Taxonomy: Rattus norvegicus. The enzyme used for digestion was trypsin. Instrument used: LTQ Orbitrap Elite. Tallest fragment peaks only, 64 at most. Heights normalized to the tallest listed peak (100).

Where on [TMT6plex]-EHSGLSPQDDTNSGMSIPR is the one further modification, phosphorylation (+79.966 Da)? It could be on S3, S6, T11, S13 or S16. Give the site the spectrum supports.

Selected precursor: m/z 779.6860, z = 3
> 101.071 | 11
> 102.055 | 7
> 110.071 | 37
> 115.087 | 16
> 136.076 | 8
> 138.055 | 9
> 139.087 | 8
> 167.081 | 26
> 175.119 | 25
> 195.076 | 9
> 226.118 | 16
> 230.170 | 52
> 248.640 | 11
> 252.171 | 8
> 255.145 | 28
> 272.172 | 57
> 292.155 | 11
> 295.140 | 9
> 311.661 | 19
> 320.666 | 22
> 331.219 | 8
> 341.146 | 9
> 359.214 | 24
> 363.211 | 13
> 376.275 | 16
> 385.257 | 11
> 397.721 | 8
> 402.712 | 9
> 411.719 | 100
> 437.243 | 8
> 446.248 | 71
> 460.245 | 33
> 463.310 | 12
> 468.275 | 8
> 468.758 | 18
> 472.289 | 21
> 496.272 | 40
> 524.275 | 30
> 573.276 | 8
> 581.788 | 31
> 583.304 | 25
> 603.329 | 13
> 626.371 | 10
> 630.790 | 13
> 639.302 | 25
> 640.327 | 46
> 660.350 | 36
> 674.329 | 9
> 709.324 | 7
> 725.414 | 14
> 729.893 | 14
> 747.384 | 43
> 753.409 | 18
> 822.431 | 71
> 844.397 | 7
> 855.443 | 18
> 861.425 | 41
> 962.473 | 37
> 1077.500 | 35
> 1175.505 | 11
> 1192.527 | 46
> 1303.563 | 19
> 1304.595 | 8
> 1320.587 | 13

The residue carrying it is S6: [TMT6plex]-EHSGLS[Phospho]PQDDTNSGMSIPR. With the modification on S6 there is a fit to b(4)^2 at 320.666, b(3) at 583.304 and b(4) at 640.327; with it on S3 there is not. A modification at S6 accounts for y(9) at 962.473, y(10) at 1077.500 and y(11) at 1192.527, whereas one at T11 does not. With the modification on S6 there is a fit to y(7) at 747.384, y(8) at 861.425 and y(11) at 1192.527; with it on S13 there is not.

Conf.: near certain, 99%
Identified fragments:
immonium Q 101.071
immonium E 102.055
immonium H 110.071
y(1) 175.119
internal PQ 226.118
intact tag 230.170
b(2)^2 248.640
y(2)-17 255.145
y(2) 272.172
b(3)^2 292.155
b(4)-18^2 311.661
b(4)^2 320.666
a(1) 331.219
internal PQD 341.146
b(1) 359.214
y(3) 385.257
b(6)-98^2 411.719
b(7)-98^2 460.245
a(2) 468.275
y(4) 472.289
b(2) 496.272
b(8)-98^2 524.275
b(9)-98^2 581.788
b(3) 583.304
y(5) 603.329
b(10)-98^2 639.302
b(4) 640.327
y(6) 660.350
y(13)^2 709.324
a(5) 725.414
y(7) 747.384
b(5) 753.409
b(6)-98 822.431
y(8)-17 844.397
y(8) 861.425
y(9) 962.473
y(10) 1077.500
y(11)-17 1175.505
y(11) 1192.527
y(12)-17 1303.563
y(12) 1320.587